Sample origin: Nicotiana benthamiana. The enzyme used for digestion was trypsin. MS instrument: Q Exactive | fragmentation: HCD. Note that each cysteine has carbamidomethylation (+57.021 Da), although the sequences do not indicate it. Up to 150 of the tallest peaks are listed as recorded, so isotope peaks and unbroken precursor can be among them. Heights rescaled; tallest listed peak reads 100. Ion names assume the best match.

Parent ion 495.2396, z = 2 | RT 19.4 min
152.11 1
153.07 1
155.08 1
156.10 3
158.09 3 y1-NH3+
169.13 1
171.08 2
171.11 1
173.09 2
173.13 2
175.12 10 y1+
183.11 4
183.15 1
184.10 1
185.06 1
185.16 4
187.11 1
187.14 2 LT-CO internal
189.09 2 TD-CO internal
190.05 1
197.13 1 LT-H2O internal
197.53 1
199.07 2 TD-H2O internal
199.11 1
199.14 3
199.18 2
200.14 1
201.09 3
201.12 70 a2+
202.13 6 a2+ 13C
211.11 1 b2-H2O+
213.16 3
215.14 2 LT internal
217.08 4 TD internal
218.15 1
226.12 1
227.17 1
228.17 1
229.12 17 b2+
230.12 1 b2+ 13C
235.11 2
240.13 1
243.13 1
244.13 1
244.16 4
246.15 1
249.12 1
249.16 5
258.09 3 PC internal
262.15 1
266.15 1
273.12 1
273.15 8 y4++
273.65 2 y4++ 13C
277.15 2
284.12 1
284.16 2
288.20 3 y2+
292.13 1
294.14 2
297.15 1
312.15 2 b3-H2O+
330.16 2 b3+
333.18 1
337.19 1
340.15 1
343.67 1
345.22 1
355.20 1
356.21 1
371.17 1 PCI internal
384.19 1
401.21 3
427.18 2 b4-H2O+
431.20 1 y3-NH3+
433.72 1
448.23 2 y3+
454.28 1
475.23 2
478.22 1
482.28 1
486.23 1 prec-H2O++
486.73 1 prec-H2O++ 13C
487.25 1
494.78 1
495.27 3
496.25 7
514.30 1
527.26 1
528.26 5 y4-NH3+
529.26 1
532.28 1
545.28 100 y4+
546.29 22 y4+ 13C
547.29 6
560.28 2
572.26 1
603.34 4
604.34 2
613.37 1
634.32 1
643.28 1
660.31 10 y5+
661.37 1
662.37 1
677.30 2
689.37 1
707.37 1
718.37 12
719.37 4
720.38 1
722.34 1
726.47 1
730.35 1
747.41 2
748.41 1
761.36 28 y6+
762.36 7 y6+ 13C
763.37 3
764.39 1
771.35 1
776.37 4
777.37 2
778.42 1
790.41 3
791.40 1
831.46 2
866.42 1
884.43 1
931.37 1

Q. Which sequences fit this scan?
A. {"DLTDPCIR": "secure"}